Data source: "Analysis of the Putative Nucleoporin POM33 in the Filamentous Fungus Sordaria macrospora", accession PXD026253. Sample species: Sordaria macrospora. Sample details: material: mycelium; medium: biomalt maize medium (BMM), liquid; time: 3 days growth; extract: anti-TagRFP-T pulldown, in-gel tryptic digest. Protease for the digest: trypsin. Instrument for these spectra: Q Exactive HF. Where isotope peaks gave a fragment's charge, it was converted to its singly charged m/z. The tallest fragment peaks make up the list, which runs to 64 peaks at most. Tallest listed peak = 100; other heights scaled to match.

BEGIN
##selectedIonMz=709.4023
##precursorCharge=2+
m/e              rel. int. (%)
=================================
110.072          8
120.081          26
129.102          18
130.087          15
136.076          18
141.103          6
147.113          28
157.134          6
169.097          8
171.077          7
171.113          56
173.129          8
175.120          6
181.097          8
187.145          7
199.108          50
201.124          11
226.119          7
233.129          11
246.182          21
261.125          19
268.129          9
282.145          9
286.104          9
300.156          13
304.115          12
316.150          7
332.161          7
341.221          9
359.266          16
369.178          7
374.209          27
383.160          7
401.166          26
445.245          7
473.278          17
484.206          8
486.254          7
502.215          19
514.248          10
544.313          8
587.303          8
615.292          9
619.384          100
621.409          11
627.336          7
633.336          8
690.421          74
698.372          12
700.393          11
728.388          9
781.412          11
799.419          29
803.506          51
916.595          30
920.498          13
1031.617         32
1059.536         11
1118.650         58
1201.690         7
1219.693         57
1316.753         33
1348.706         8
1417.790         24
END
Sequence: TPTSDLLAPYLVK
How sure: very strong, 99%
Alternatives: none in contention
Modifications: none
Monoisotopic mass: 1416.7864 Da
Mass error: +2.5 ppm
Intensity explained: 83%
Backbone bonds with an ion: 11 of 12
Peak labels:
  147.113 y1 +K
  246.182 y2 +V
  359.266 y3 +L
  619.384 y5 +PY
  690.421 y6 +A
  803.506 y7 +L
  916.595 y8 +L
  1031.617 y9 +D
  1118.650 y10 +S
  1219.693 y11 +T
  1316.753 y12 +P
  199.108 b2 +TP
  300.156 b3 +T
  502.215 b5 +SD
  728.388 b7 +LL
  799.419 b8 +A
  1059.536 b10 +PY
  129.102 y1-H2O
  130.087 y1-NH3
  1201.690 y11-H2O
  181.097 b2-H2O
  282.145 b3-H2O
  369.178 b4-H2O
  484.206 b5-H2O
  781.412 b8-H2O
  171.113 a2
  700.393 precursor-H2O++
  1417.790 precursor
  141.103 internal AP-CO
  169.097 internal AP
  233.129 internal PY-CO
  261.125 internal PY
  286.104 internal TSD-H2O
  304.115 internal TSD
  316.150 internal SDL
  332.161 internal APY
  374.209 internal PYL
  401.166 internal PTSD
  445.245 internal LAPY
  473.278 internal PYLV
  627.336 internal PTSDLL
  136.076 immonium Y